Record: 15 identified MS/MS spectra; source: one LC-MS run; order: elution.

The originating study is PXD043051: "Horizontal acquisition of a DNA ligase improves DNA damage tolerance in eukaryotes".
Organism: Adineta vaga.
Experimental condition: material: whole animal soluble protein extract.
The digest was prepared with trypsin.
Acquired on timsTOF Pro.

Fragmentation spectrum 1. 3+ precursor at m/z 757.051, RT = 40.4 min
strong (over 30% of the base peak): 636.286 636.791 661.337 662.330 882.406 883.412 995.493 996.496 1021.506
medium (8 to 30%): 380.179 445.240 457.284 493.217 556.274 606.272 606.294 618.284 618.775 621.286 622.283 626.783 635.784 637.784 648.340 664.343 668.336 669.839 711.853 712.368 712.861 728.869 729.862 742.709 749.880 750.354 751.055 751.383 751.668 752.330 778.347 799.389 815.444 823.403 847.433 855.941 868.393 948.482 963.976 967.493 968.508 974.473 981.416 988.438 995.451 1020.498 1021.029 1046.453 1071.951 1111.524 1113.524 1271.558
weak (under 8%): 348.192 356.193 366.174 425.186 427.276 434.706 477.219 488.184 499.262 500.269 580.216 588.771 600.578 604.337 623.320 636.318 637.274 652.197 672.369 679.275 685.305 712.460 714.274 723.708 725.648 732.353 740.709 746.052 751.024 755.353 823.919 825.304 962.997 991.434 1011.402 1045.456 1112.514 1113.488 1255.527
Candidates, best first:
#1 TKDNFQITPIHC[+57.0215]AAINPNSK (very strong)
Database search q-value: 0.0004
Peak annotations: y3 = 348.192 | y4 = 445.240 | y10^2 = 556.274 | b5 = 606.294 | b11^2 = 648.340 | y12^2 = 661.337 | y6 = 672.369 | y13^2 = 711.853 | precursor-18^3 = 751.055 | precursor-17^3 = 751.383 | b13-17^2 = 755.353 | b14^2 = 799.389 | y15-17^2 = 823.919 | b7 = 847.433 | b15^2 = 855.941 | b8 = 948.482 | y17^2 = 962.997 | y9 = 974.473 | y18^2 = 1020.498 | y10 = 1111.524
Probable co-eluting peptide: RINDYYGLPQGTEHQC[+57.0215]WK/3 at m/z 755.69, with b4 = 499.262 | y4 = 621.286 | b5 = 662.330 | b7 = 882.406 | y7 = 988.438 | b8 = 995.493 | y8 = 1045.456

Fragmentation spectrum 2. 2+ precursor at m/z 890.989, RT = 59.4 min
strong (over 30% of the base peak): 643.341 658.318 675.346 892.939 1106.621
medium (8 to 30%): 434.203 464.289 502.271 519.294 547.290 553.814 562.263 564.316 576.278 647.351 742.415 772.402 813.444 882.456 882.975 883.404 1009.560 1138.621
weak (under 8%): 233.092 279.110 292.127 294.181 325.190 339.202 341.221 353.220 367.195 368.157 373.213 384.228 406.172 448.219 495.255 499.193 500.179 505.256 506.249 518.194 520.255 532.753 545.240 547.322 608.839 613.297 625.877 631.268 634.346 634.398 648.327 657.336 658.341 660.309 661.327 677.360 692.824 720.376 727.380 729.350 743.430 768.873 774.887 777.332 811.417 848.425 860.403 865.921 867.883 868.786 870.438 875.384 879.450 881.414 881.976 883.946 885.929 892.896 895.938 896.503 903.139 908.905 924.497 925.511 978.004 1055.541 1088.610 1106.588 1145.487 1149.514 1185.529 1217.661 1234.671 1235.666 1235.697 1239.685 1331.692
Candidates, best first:
#1 VGINYQPPVAVPGGDVAK (strong)
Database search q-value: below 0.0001
Peak annotations: int. YQ = 292.127 | int. PPV = 294.181 | int. AVPG = 325.190 | b4-17 = 367.195 | b4 = 384.228 | int. NYQ = 406.172 | int. GINY = 448.219 | int. PPVAV = 464.289 | a5 = 519.294 | b5 = 547.290 | y12^2 = 553.814 | y13-18^2 = 608.839 | y7 = 643.341 | a6 = 647.351 | b6-18 = 657.336 | b6-17 = 658.318 | b6 = 675.346 | y8 = 742.415 | b7 = 772.402 | y9 = 813.444 | precursor-18^2 = 881.976 | precursor-17^2 = 882.456 | y11 = 1009.560 | y12-18 = 1088.610 | y12 = 1106.621 | b11 = 1138.621 | b12-18 = 1217.661 | y13 = 1234.671 | b12 = 1235.666 | b14-18 = 1331.692

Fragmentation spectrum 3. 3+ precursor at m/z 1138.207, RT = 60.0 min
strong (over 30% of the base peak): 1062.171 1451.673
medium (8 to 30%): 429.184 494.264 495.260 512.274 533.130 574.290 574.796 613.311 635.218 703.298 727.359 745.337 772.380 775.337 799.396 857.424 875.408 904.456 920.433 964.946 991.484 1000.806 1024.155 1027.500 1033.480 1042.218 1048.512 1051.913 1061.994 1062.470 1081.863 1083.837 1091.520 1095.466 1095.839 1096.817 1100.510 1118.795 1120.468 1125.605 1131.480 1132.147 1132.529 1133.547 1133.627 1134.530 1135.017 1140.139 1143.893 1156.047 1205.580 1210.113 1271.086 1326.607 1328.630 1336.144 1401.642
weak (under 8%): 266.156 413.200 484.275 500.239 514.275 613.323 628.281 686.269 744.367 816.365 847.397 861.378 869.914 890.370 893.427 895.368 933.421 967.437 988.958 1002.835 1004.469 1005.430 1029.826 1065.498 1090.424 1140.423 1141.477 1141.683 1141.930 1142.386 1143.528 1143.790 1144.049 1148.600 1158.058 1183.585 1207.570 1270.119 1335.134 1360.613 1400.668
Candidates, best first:
#1 IDPSVTMMQVEEKPDVTYSDVGGC[+57.0215]KEQIEK (strong)
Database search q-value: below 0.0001
Peak annotations: b4 = 413.200 | a5 = 484.275 | b5-18 = 494.264 | b5 = 512.274 | y10^2 = 574.290 | y10^2 13C = 574.796 | b6 = 613.323 | b7 = 744.367 | b8 = 875.408 | y8 = 991.484 | y27^3 = 1029.826 | y9 = 1048.512 | y28^3 = 1062.171 | y19^2 = 1091.520 | y29^3 = 1100.510 | precursor-17^3 = 1132.529 | y20^2 = 1156.047 | y21^2 = 1205.580 | y23-17^2 = 1326.607 | y23^2 = 1335.134 | b12 = 1360.613 | y24^2 = 1400.668

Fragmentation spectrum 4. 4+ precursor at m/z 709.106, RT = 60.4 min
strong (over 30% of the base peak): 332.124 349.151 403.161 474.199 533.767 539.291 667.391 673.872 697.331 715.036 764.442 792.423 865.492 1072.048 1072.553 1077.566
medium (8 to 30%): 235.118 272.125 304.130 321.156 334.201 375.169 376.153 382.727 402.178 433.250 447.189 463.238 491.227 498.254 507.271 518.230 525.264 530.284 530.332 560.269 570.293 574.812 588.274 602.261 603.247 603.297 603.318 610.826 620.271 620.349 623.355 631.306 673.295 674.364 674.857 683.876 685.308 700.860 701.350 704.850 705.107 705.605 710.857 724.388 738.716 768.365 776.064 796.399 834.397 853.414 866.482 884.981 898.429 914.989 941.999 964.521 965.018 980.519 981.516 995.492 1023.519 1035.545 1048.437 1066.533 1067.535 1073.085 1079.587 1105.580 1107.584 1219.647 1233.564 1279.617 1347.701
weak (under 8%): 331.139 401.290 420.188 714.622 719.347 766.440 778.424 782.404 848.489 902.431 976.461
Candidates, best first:
#1 QGYAAEAPYDAIHVGAAAPDTPHELIR (very strong)
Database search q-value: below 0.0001
Peak annotations: int. PH = 235.118 | int. AAE = 272.125 | a3 = 321.156 | b3-18 = 331.139 | b3-17 = 332.124 | y5^2 = 334.201 | b3 = 349.151 | int. PYD = 376.153 | y6^2 = 382.727 | y3 = 401.290 | b4-18 = 402.178 | b4-17 = 403.161 | b4 = 420.188 | y7^2 = 433.250 | int. APYD = 447.189 | b5-17 = 474.199 | b5 = 491.227 | y9-18^2 = 530.284 | y4 = 530.332 | y9^2 = 539.291 | y10^2 = 574.812 | b6-18 = 602.261 | b6-17 = 603.247 | b6 = 620.271 | y5 = 667.391 | b7-18 = 673.295 | y13^2 = 674.364 | b13-18^2 = 685.308 | int. PYDAIH = 697.331 | precursor-17^4 = 704.850 | y20^3 = 715.036 | y21^3 = 738.716 | y6 = 764.442 | y15^2 = 792.423 | b17-18^2 = 834.397 | y7 = 865.492 | y18^2 = 941.999 | b20-17^2 = 976.461 | y8 = 980.519 | y8 13C = 981.516 | y19^2 = 1023.519 | b10-18 = 1048.437 | y20^2 = 1072.048 | y20^2 13C = 1072.553 | y9 = 1077.566 | y21^2 = 1107.584 | y11 = 1219.647 | b12-17 = 1233.564 | y13 = 1347.701

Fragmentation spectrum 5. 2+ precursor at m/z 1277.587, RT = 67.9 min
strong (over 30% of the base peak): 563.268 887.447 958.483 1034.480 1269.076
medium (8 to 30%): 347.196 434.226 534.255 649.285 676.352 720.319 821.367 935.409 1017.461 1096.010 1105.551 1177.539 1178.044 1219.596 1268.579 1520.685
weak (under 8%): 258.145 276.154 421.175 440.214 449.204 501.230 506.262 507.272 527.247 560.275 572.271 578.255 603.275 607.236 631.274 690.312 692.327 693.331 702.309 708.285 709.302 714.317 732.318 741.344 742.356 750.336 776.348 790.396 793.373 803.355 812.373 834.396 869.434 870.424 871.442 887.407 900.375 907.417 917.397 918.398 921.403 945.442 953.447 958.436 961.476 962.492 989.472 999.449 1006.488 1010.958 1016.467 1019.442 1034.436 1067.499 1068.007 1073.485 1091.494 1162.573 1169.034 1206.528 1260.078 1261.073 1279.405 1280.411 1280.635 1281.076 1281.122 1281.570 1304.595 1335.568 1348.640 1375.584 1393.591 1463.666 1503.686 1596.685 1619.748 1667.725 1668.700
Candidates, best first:
#1 AEYGLDATNVGDEGGFAPNIESAEK (very strong)
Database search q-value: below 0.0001
Peak annotations: y2-18 = 258.145 | y2 = 276.154 | y3 = 347.196 | b4 = 421.175 | y4 = 434.226 | int. YGLD = 449.204 | a5 = 506.262 | b5 = 534.255 | y5 = 563.268 | b6-18 = 631.274 | b6 = 649.285 | y6 = 676.352 | a7 = 692.327 | b7-18 = 702.309 | b7 = 720.319 | y7 = 790.396 | a8 = 793.373 | b8-18 = 803.355 | b8 = 821.367 | y8-18 = 869.434 | y8-17 = 870.424 | y8 = 887.447 | a9 = 907.417 | b9-18 = 917.397 | b9-18 13C = 918.398 | b9 = 935.409 | y19^2 = 953.447 | y9 = 958.483 | a10 = 1006.488 | y20^2 = 1010.958 | b10-18 = 1016.467 | b10-17 = 1017.461 | b10 = 1034.480 | y21^2 = 1067.499 | y21^2 13C = 1068.007 | b11-18 = 1073.485 | b11 = 1091.494 | y22^2 = 1096.010 | y10 = 1105.551 | y11 = 1162.573 | y23-17^2 = 1169.034 | y23^2 = 1177.539 | y23^2 13C = 1178.044 | b12 = 1206.528 | y12 = 1219.596 | precursor-18^2 = 1268.579 | precursor-17^2 = 1269.076 | b13 = 1335.568 | y13 = 1348.640 | y14 = 1463.666 | y15 = 1520.685 | b16 = 1596.685 | y16 = 1619.748 | b17 = 1667.725

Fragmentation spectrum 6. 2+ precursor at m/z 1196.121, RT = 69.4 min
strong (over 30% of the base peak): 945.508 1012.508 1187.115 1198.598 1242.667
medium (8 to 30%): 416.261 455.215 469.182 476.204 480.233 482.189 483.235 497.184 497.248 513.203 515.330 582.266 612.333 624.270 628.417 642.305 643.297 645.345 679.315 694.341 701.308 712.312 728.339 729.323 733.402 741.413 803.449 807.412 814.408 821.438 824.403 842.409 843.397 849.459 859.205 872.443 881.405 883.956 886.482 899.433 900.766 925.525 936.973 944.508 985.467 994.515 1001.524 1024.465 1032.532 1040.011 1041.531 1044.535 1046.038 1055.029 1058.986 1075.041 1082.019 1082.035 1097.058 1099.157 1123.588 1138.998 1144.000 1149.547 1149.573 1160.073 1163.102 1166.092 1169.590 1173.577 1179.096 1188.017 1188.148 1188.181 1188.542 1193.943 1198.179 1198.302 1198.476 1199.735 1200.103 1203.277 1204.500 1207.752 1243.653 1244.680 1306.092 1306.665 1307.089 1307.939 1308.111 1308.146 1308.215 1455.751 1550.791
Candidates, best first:
#1 ELFDHSIGIHPTSAEEIVQIR (very strong)
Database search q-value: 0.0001
Peak annotations: y3 = 416.261 | y4 = 515.330 | b5-18 = 624.270 | y5 = 628.417 | b6 = 729.323 | a7 = 814.408 | b7-18 = 824.403 | b7 = 842.409 | b8-18 = 881.405 | b8 = 899.433 | b9-18 = 994.515 | y18^2 = 1001.524 | b9 = 1012.508 | y19^2 = 1075.041 | b10 = 1149.573 | precursor-18^2 = 1187.115 | y11 = 1242.667

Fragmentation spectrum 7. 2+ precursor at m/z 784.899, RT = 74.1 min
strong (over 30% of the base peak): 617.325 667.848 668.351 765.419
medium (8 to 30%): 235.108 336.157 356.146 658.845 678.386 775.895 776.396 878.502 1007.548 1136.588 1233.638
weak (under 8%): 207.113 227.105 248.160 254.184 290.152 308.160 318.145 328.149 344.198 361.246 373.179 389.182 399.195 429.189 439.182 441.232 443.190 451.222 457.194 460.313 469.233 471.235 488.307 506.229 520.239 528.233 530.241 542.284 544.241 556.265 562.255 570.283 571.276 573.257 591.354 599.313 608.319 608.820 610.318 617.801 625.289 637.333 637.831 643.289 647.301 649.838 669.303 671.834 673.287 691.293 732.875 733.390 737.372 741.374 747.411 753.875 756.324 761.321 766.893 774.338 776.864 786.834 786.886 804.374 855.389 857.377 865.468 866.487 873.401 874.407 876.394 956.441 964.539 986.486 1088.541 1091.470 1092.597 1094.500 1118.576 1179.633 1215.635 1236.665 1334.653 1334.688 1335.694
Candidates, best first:
#1 SFTPEEISSMVLTK (very strong)
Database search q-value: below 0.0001
Peak annotations: a2 = 207.113 | b2 = 235.108 | y2 = 248.160 | a3 = 308.160 | b3-18 = 318.145 | int. TPE = 328.149 | b3 = 336.157 | int. MVL = 344.198 | int. PEE = 356.146 | y3 = 361.246 | int. TPEE = 457.194 | y4 = 460.313 | int. PEEI = 469.233 | b5-18 = 544.241 | int. PEEIS = 556.265 | b5 = 562.255 | y5 = 591.354 | y11-18^2 = 608.319 | y11-18^2 13C = 608.820 | y11^2 = 617.325 | y12-18^2 = 658.845 | y12^2 = 667.848 | y12^2 13C = 668.351 | b6-18 = 673.287 | y6 = 678.386 | b6 = 691.293 | y13-17^2 = 732.875 | y7-18 = 747.411 | y7 = 765.419 | precursor-18^2 = 775.895 | precursor-18^2 13C = 776.396 | b7 = 804.374 | b8-18 = 873.401 | y8 = 878.502 | y9 = 1007.548 | b10-18 = 1091.470 | y10-18 = 1118.576 | y10 = 1136.588 | y11-18 = 1215.635 | y11 = 1233.638 | y12 = 1334.688 | y12 13C = 1335.694

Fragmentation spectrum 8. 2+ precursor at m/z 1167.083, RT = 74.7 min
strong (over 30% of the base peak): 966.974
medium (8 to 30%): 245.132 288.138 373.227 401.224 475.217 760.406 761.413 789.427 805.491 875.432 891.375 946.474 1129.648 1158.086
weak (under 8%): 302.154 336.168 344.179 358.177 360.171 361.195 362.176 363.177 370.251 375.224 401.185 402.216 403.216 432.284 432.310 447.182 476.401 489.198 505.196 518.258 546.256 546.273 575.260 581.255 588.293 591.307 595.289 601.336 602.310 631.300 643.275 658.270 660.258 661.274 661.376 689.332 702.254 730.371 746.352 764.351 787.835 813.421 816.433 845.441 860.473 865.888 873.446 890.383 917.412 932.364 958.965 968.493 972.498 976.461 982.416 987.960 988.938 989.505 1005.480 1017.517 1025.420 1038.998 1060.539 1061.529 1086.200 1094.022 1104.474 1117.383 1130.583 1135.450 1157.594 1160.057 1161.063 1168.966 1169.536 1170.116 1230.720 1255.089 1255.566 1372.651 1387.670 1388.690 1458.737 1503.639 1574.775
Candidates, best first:
#1 LMGVPYVDAPTEAEAQC[+57.0215]AALVK (very strong)
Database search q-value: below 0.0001
Peak annotations: b2 = 245.132 | int. MGV = 288.138 | b3 = 302.154 | a4 = 373.227 | b4 = 401.224 | int. PYVD = 475.217 | int. PYVDA = 546.256 | y11^2 = 595.289 | y6 = 661.376 | b7 = 760.406 | y7 = 789.427 | y8 = 860.473 | b8 = 875.432 | b9 = 946.474 | y18^2 = 966.974 | y9-17 = 972.498 | y9 = 989.505 | y10 = 1060.539 | precursor-18^2 = 1158.086 | y13 = 1387.670 | y14 = 1458.737
Probable co-eluting peptide: SNDSTATNVDVVPLDSTALIATK/2 at m/z 1166.60, with y4 = 432.284 | b9 = 890.383 | b11 = 1104.474 | y11 = 1129.648

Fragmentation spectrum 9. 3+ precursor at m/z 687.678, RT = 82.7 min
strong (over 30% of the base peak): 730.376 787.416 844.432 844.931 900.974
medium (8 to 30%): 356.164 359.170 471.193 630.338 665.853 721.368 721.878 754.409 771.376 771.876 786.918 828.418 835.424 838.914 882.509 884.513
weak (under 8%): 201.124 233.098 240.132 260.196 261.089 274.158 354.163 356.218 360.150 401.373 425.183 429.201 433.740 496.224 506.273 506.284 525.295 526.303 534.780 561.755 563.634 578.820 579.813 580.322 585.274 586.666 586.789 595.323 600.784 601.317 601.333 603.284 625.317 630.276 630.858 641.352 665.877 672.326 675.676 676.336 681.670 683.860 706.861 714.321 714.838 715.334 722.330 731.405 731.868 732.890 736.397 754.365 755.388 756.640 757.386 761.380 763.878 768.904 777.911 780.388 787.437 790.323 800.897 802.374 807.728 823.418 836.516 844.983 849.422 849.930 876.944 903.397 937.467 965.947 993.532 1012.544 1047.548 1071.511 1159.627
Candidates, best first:
#1 EMIDLEATFEKLDHELK (very strong)
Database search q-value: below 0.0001
Peak annotations: a2 = 233.098 | y2 = 260.196 | b2 = 261.089 | b3-18 = 356.164 | int. DLEA = 429.201 | b4-18 = 471.193 | y8^2 = 506.273 | y4 = 526.303 | y9^2 = 579.813 | y10^2 = 630.338 | y11^2 = 665.853 | precursor-18^3 = 681.670 | y12-18^2 = 721.368 | y12^2 = 730.376 | y6-18 = 736.397 | y6 = 754.409 | y13-18^2 = 777.911 | y13^2 = 786.918 | y13^2 13C = 787.416 | b7 = 802.374 | y14-18^2 = 835.424 | y14^2 = 844.432 | y14^2 13C = 844.931 | y7 = 882.509 | y15^2 = 900.974 | b8 = 903.397 | y8-18 = 993.532

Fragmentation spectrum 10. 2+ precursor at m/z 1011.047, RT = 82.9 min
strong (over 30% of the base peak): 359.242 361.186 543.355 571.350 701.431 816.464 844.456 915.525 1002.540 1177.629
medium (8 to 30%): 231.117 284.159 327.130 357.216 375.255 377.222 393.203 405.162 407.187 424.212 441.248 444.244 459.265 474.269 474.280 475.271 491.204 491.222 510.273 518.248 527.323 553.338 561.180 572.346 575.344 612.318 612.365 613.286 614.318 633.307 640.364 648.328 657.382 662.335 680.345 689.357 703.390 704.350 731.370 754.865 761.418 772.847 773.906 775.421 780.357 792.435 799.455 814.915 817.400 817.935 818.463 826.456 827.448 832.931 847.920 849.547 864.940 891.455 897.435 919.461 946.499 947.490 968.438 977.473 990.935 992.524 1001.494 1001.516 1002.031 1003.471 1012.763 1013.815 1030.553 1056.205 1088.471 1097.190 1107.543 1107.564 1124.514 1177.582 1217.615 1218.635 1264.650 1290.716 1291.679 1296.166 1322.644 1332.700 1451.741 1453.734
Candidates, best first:
#1 KLDTIC[+57.0215]LFDVDGTIALAR (very strong)
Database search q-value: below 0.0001
Peak annotations: b3 = 357.216 | y3 = 359.242 | y5 = 543.355 | b5-18 = 553.338 | b5 = 571.350 | b12-18^2 = 680.345 | y7 = 701.431 | b6 = 731.370 | y14-17^2 = 773.906 | y8 = 816.464 | b7-18 = 826.456 | b7-17 = 827.448 | y15^2 = 832.931 | b7 = 844.456 | y9 = 915.525 | precursor-18^2 = 1002.031 | precursor-17^2 = 1002.540 | y10 = 1030.553 | y11 = 1177.629 | y12 = 1290.716

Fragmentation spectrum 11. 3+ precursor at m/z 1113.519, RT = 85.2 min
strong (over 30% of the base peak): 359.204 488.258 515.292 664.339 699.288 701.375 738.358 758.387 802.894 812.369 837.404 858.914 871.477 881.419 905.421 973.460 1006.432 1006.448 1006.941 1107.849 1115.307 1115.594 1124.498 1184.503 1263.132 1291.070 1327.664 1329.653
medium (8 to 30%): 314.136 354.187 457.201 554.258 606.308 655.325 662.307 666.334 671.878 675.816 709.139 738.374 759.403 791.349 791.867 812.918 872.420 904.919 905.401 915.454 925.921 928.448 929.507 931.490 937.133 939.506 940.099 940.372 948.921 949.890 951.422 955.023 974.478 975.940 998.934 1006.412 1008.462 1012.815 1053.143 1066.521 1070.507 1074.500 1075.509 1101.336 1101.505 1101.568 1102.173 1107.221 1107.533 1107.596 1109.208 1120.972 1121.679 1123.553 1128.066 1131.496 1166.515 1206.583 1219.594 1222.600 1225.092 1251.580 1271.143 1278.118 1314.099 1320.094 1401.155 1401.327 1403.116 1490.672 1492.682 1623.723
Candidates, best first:
#1 KMEVPHDGPMC[+57.0215]DLLWSDPEETLGWGVSPR (strong)
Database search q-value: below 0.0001
Peak annotations: y3 = 359.204 | b4 = 488.258 | y5 = 515.292 | y12-18^2 = 655.325 | y12^2 = 664.339 | b12^2 = 699.288 | y6 = 701.375 | y7 = 758.387 | b14^2 = 812.369 | b7 = 837.404 | y8 = 871.477 | b15^2 = 905.401 | b16^2 = 948.921 | b9-18 = 973.460 | b17^2 = 1006.432 | b17^2 13C = 1006.941 | y10 = 1101.568 | precursor-17^3 = 1107.849 | y22^2 = 1251.580 | b22^2 = 1291.070 | y12 = 1327.664 | b26^2 = 1490.672 | b14 = 1623.723

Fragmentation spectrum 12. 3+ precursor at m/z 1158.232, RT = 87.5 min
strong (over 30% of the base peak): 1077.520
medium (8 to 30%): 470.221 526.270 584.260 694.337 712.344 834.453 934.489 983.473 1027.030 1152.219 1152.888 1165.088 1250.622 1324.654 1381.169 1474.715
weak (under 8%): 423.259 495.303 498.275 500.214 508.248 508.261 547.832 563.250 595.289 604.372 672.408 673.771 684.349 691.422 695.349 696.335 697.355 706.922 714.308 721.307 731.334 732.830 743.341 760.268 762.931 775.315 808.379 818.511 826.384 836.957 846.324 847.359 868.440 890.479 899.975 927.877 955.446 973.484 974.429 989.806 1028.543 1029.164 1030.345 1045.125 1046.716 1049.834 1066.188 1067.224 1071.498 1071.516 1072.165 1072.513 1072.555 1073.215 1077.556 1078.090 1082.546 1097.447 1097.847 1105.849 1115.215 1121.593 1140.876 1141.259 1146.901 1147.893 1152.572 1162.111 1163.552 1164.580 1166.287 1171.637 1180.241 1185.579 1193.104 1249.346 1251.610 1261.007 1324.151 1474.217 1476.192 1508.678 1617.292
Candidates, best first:
#1 ELPWWNFDGSSTGQAEGSNSDIYLKPVAIYK (strong)
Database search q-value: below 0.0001
Peak annotations: y3 = 423.259 | int. PWW = 470.221 | b4-18 = 508.261 | b4 = 526.270 | y9^2 = 547.832 | int. PWWN = 584.260 | y10^2 = 604.372 | a5 = 684.349 | b5-18 = 694.337 | b5 = 712.344 | b6-18 = 808.379 | y7 = 818.511 | b6 = 826.384 | y15^2 = 834.453 | y17^2 = 934.489 | b7-18 = 955.446 | y19^2 = 1027.030 | y29^3 = 1077.520 | y20^2 = 1077.556 | y30^3 = 1115.215 | precursor-18^3 = 1152.219 | y22^2 = 1164.580 | y22^2 13C = 1165.088 | y23^2 = 1193.104 | y24^2 = 1250.622 | y25^2 = 1324.151 | y26^2 = 1381.169 | y27^2 = 1474.217

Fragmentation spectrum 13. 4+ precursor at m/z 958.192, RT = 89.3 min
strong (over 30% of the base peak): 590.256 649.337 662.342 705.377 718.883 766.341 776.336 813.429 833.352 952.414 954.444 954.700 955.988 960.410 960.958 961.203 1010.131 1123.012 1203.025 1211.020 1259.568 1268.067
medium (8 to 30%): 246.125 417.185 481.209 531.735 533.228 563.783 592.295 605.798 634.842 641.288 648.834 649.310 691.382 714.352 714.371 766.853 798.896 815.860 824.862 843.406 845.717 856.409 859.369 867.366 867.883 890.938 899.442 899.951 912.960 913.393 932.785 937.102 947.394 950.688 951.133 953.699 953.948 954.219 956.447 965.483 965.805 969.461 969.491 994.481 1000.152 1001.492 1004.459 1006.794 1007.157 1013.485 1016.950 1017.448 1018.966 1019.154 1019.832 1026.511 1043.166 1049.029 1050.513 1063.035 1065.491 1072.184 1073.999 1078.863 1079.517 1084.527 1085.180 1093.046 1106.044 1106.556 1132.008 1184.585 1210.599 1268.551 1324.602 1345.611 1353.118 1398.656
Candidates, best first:
#1 IMRPTDVPDTGLLC[+57.0215]DLLWSDPDKETQGWGENDR (strong)
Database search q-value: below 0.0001
Peak annotations: y7^2 = 417.185 | y8^2 = 481.209 | y9^2 = 531.735 | y4 = 533.228 | b10^2 = 563.783 | y5 = 590.256 | b11^2 = 592.295 | b12^2 = 648.834 | b12^2 13C = 649.337 | b13^2 = 705.377 | b6 = 714.352 | y13^2 = 766.341 | y6 = 776.336 | b7 = 813.429 | y7 = 833.352 | y15^2 = 867.366 | b16-17^2 = 890.938 | b16^2 = 899.442 | b16^2 13C = 899.951 | precursor-18^4 = 953.699 | precursor-17^4 = 953.948 | b17^2 = 955.988 | y16^2 = 960.410 | y17^2 = 1016.950 | y17^2 13C = 1017.448 | b18^2 = 1049.029 | y20^2 = 1211.020

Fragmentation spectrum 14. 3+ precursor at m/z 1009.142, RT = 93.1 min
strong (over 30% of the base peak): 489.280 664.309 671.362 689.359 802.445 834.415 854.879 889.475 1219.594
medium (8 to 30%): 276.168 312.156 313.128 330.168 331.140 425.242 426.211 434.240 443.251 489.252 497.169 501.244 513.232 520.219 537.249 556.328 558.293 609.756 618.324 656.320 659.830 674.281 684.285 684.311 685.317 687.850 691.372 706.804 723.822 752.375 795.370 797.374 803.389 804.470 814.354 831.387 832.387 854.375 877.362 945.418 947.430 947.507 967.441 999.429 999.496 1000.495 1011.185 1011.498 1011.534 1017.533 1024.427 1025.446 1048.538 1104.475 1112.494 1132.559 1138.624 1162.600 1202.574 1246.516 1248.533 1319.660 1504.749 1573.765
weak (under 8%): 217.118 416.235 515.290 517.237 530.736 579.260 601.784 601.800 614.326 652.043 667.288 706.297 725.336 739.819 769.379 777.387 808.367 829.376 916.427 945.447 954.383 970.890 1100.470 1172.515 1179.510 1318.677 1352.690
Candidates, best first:
#1 FNFQFFNDGDYLNAVSEQSLAENVTR (strong)
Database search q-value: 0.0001
Peak annotations: y2 = 276.168 | y4 = 489.280 | b4-17 = 520.219 | b4 = 537.249 | y5 = 618.324 | a5 = 656.320 | b5-17 = 667.288 | b5 = 684.311 | y6 = 689.359 | y7 = 802.445 | a6 = 803.389 | b6-17 = 814.354 | b6 = 831.387 | y8 = 889.475 | b7 = 945.418 | y9-17 = 1000.495 | y9 = 1017.533
Probable co-eluting peptide: LSELLDWNTLGIYYYR/2 at m/z 1010.02, with b3 = 330.168 | b4 = 443.251 | y3 = 501.244 | y4 = 664.309 | b6 = 671.362 | y6 = 834.415 | y7 = 947.507 | y9 = 1162.600

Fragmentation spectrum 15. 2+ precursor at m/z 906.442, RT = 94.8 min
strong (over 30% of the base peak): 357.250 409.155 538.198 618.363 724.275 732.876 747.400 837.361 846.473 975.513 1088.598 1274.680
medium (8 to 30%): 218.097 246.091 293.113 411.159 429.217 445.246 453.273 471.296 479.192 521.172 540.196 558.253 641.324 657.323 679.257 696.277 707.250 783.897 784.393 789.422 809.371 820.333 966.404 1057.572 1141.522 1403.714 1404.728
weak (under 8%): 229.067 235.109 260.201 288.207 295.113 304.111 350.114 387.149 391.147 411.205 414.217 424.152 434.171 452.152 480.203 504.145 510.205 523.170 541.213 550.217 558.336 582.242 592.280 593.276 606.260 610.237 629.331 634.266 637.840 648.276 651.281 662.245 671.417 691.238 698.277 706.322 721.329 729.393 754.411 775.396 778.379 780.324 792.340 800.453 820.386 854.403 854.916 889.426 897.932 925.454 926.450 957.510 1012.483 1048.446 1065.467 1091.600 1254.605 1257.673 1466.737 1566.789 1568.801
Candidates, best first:
#1 NMYEWLEVEFNPLK (very strong)
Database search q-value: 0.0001
Peak annotations: a2 = 218.097 | b2-17 = 229.067 | b2 = 246.091 | y2 = 260.201 | int. YE = 293.113 | int. MY = 295.113 | y3 = 357.250 | b3-18 = 391.147 | b3 = 409.155 | int. EWL-18 = 411.205 | int. MYE = 424.152 | int. EWL = 429.217 | y4 = 471.296 | int. YEW = 479.192 | a4 = 510.205 | b4-17 = 521.172 | b4 = 538.198 | int. EWLE = 558.253 | int. YEWL = 592.280 | int. MYEW = 610.237 | y5 = 618.363 | y10-17^2 = 629.331 | y10^2 = 637.840 | a5 = 696.277 | b5-17 = 707.250 | b5 = 724.275 | y6-18 = 729.393 | y6 = 747.400 | y12^2 = 783.897 | y12^2 13C = 784.393 | a6 = 809.371 | b6-17 = 820.333 | b6 = 837.361 | y7 = 846.473 | precursor-17^2 = 897.932 | y8-18 = 957.510 | b7 = 966.404 | y8 = 975.513 | b8-17 = 1048.446 | b8 = 1065.467 | y9 = 1088.598 | y10 = 1274.680 | y11 = 1403.714 | y11 13C = 1404.728 | y12 = 1566.789